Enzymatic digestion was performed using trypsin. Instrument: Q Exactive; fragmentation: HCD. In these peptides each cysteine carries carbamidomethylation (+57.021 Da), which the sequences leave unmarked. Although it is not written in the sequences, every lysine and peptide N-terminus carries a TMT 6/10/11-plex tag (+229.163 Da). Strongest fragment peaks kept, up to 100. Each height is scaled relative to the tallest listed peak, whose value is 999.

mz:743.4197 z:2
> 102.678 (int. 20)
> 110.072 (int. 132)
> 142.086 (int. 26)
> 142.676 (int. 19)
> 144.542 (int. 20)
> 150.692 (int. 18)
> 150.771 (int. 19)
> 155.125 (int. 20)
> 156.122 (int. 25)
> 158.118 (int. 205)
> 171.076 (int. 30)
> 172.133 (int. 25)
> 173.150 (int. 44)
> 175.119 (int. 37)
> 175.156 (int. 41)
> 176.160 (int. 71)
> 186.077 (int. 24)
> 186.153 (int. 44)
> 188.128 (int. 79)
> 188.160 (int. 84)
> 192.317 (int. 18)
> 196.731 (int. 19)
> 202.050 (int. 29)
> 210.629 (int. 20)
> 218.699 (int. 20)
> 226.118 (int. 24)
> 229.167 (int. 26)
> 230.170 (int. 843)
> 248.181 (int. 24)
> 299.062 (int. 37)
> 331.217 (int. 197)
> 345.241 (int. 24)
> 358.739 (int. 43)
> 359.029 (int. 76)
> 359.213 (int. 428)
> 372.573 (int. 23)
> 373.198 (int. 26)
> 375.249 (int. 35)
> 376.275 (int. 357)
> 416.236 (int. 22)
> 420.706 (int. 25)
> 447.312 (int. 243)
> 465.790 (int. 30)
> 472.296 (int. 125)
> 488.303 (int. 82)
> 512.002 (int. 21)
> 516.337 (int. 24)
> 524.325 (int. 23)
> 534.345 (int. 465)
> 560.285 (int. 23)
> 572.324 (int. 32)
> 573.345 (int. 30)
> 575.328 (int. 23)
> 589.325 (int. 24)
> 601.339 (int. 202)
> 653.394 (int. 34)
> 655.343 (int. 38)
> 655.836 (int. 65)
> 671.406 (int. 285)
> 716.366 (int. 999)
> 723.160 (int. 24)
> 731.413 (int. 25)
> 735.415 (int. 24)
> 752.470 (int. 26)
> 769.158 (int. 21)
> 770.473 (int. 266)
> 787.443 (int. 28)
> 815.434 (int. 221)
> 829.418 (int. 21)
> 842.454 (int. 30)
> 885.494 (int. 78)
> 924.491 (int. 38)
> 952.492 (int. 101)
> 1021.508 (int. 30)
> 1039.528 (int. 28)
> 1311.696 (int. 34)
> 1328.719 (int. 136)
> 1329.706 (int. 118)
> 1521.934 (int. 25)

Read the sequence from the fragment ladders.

The precursor's neutral mass is 1484.825 Da, given m/z 743.4197 and charge 2+.

We read the y series from the C-terminus, starting from water plus a proton (19.018):
y1 376.275: +357.257 = K(+229.16)
y2 447.312: +71.037 = A
y3 534.345: +87.033 = S
y4 671.406: +137.061 = H
y5 770.473: +99.067 = V
y6 885.494: +115.021 = D
How far from the last y ion to MH+? 600.34 = an unresolved gap

b ladder as read from the N-terminus, with a proton (1.007) as the base:
b1 359.213: +358.206 = E with the terminal +229.16
b2 472.296: +113.083 = L/I
b3 601.339: +129.043 = E
b4 716.366: +115.027 = D
b5 815.434: +99.068 = V
b6 952.492: +137.058 = H
b7 1039.528: +87.036 = S
From the last b ion to the whole peptide (MH+ - H2O): 428.29 = a gap that fits A + K(+229.16) (order open)

The matched sequence, ELEDVHSAK, has a theoretical mass of 1484.824 Da. The steps do not tell L from I, so the letters chosen there are not shown by the ladders.

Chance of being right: 99%
Peak labels:
- 376.275: y1
- 447.312: y2
- 534.345: y3
- 671.406: y4
- 770.473: y5
- 885.494: y6
- 359.213: b1
- 472.296: b2
- 601.339: b3
- 716.366: b4
- 815.434: b5
- 952.492: b6
- 1039.528: b7
- 516.337: y3-H2O
- 653.394: y4-H2O
- 1021.508: b7-H2O
- 331.217: a1
- 573.345: a3
- 787.443: a5
- 110.072: Imm-H
- 230.170: cleaved tag